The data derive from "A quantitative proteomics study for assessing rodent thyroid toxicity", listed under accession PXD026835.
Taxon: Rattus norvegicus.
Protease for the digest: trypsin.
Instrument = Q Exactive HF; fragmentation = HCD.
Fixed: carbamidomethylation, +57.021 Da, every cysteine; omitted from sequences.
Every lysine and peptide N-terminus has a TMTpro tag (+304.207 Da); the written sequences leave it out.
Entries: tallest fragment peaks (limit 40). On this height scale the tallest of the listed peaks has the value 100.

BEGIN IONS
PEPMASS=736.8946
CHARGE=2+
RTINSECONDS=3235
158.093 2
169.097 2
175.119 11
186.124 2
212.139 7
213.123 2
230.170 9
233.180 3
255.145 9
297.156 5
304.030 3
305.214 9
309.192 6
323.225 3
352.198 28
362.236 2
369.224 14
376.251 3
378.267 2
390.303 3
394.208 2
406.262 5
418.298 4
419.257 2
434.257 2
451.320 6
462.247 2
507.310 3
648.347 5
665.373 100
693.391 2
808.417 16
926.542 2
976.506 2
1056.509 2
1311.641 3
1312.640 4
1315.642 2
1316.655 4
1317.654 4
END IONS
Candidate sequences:
1. TTWDPAQPPR, high
Molecular formula: C60[13C]7H102N16[15N]2O19 | Calculated mass: 1471.7744 Da | Precursor neutral mass: 1471.775 Da | Order taken from the database: P5-A6
Peak labels:
158.093  y(1)-NH3
169.097  internal PA
175.119  y(1)
255.145  y(2)-NH3
297.156  internal PAQ
305.214  whole tag
352.198  y(3)-NH3
369.224  y(3)
378.267  a(1)
394.208  internal PAQP
406.262  b(1)
507.310  b(2)
648.347  y(6)-NH3
665.373  y(6)
693.391  b(3)
808.417  b(4)
976.506  b(6)